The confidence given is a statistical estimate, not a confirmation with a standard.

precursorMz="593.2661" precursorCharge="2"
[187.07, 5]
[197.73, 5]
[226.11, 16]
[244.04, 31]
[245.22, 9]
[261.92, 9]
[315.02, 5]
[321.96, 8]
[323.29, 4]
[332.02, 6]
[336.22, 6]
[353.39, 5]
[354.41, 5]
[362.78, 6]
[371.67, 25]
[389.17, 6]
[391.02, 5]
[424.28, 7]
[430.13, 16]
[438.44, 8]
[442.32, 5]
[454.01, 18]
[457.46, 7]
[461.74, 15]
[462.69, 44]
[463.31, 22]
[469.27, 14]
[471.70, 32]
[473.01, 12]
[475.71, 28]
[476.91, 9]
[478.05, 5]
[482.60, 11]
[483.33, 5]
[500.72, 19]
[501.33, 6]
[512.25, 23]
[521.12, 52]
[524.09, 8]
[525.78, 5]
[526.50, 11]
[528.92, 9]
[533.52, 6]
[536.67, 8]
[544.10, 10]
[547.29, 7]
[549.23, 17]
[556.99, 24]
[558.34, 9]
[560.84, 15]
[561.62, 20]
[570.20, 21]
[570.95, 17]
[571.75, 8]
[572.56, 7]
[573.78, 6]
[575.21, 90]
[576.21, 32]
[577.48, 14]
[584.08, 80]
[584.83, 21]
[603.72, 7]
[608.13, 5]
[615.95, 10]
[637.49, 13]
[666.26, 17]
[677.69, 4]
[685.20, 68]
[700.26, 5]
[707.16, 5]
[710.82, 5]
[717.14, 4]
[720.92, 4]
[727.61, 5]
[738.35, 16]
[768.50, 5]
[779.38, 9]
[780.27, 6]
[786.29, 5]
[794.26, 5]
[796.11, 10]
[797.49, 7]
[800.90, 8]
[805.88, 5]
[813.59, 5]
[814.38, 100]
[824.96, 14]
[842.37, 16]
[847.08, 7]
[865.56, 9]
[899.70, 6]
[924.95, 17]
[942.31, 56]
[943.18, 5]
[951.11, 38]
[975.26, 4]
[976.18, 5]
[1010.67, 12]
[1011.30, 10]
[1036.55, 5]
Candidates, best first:
- GSVQEDTFM(+15.99)R	99%
Modified residues: oxidation on M9
Chemical formula: C48H76N14O19S
Matched intensity: 33%
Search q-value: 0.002
Protein match: DNA polymerase III PolC-type (polC, A0A2T5IK89)
Protein positions: 305-314
Organism: Trichococcus patagoniensis
Neutral mass: 1184.518 Da
Residues the ladder does not order: G1-S2
Labelled peaks:
  226.11 b3-H2O
  244.04 b3
  321.96 y2
  469.27 y3
  471.70 y7²⁺
  521.12 y8²⁺
  570.20 y4
  584.08 precursor-H2O²⁺
  685.20 y5
  700.26 b7-NH3
  717.14 b7
  814.38 y6
  942.31 y7
  943.18 y7 iso1
  1011.30 b9

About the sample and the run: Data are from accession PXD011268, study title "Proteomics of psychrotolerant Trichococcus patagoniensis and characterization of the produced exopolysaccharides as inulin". Organism(s): Trichococcus patagoniensis. Recorded for this sample: strain: DSM 18806T; material: cells; treatment: growth at 0 °C; extract: French press lysate, in-gel tryptic digest; fraction: gel slice a. The digesting enzyme was trypsin. The measurements used LTQ Orbitrap as the mass spectrometer and CID for fragmentation. MS2 resolution: low (0.5 m/z tolerance).